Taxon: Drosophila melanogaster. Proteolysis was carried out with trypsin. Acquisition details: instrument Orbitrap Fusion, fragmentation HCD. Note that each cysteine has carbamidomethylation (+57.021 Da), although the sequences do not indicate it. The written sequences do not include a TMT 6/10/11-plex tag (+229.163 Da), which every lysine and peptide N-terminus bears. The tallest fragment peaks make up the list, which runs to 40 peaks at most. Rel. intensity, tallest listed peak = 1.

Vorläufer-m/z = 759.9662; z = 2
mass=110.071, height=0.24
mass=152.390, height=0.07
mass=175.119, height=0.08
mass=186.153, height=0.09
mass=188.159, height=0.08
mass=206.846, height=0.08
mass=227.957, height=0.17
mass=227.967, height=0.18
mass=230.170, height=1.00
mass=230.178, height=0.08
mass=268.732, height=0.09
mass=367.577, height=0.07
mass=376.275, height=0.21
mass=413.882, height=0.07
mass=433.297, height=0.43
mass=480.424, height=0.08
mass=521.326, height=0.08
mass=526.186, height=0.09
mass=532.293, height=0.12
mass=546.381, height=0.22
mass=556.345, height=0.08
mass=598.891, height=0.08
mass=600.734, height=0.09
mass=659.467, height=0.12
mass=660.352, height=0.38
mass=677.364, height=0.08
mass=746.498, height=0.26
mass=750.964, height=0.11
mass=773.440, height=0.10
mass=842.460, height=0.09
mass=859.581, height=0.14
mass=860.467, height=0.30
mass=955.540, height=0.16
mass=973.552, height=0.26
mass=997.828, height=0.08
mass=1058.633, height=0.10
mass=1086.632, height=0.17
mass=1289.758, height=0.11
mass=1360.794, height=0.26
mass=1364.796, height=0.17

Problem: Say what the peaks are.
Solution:
376.275: y(1)
433.297: y(2)
546.381: y(3)
659.467: y(4)
746.498: y(5)
859.581: y(6)
532.293: b(4)
660.352: b(5)
773.440: b(6)
860.467: b(7)
973.552: b(8)
1086.632: b(9)
842.460: b(7)-H2O
955.540: b(8)-H2O
750.964: parent-H2O 2+
230.170: intact tag

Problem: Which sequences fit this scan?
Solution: SGGTQLSLIGK
Chance of being right: 0.99
Other candidates: -

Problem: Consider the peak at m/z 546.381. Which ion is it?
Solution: It is y(3) at m/z 546.381: the last 3 residues (IGK), charge 1+.